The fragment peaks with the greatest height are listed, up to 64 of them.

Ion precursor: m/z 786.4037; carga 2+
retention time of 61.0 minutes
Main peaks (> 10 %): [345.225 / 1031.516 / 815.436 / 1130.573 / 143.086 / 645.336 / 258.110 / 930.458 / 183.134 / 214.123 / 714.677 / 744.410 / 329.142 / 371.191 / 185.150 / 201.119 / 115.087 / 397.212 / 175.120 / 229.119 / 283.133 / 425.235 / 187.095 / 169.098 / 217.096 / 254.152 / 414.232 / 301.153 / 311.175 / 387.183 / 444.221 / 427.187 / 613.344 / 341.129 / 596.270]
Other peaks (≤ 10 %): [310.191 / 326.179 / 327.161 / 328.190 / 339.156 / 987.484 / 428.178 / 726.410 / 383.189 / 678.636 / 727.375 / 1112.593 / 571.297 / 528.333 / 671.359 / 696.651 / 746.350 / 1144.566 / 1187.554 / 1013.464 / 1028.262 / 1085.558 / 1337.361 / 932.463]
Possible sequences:
* AAADLVTDAVGQDGLR	99%
Calculated mass: 1570.7951 Da | Share of listed intensity explained: 52% | Bond coverage: 9 of 15 | Protein match: Predicted hydrolases of the HAD superfamily (Cgl2619, Q8NMF7) | Position in protein: 245-260 | Order not shown by the fragments: A1-D4, G11-D13, G14-L15
Fragment ions: 345.23 is y3, 1031.52 is y10, 815.44 is y8, 1130.57 is y11, 645.34 is y6, 258.11 is AAD internal, 930.46 is y9, 744.41 is y7, 329.14 is b4, 371.19 is AADL internal, 115.09 is a2, 175.12 is y1, 229.12 is DL internal, 301.15 is a4, 328.19 is DLV internal, 727.38 is y7-NH3

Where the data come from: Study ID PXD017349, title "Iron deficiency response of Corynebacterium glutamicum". Origin (species): Corynebacterium glutamicum ATCC 13032. Sample details: strain: ATCC 13032; genotype: wild type; material: cells; medium: glucose minimal medium; time: late exponential phase; treatment: regular iron; dose: 36 µM iron. Protease used: trypsin. The instrument was TripleTOF 6600.